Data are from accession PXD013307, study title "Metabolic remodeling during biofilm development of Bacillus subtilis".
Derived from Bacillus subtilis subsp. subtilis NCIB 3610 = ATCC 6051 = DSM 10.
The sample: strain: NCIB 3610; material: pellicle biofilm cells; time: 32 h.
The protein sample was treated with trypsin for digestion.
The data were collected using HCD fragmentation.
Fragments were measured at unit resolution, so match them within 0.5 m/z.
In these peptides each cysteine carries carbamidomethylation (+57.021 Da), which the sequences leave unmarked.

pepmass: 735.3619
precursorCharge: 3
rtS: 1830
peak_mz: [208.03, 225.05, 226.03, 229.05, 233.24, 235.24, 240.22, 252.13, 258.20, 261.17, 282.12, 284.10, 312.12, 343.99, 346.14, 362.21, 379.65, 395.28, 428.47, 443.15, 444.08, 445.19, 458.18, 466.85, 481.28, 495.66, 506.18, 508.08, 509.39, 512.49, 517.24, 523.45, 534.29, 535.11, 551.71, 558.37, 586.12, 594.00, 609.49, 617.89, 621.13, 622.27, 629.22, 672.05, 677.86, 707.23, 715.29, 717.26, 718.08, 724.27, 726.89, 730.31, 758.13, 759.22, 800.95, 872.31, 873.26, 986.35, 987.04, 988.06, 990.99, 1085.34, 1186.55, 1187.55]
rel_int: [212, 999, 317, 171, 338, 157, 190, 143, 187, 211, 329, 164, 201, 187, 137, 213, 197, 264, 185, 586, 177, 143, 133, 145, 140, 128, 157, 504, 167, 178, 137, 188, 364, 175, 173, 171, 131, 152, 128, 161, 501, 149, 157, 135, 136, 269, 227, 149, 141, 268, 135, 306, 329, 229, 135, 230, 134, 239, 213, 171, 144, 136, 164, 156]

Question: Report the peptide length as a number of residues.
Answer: Residue count: 19.

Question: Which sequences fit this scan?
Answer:
* SHGLLLHPYTVNNEADMHR 99%

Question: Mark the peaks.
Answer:
312.12,y2
443.15,y3
558.37,y4
629.22,y5
758.13,y6
872.31,y7
986.35,y8
1085.34,y9
1186.55,y10
594.00,y10++
225.05,b2
282.12,b3
395.28,b4
508.08,b5
621.13,b6
428.47,b8++
534.29,y9-H2O++
379.65,b7++ or y6++
724.27,b13++ or y12++
444.08,y3 M+1
622.27,b6 M+1
873.26,y7 M+1

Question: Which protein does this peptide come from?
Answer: Glycerophosphodiester phosphodiesterase (glpQ, P37965), residues 251 to 269.

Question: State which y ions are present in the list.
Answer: y2, y3, y4, y5, y6, y7, y8, y9 and y10.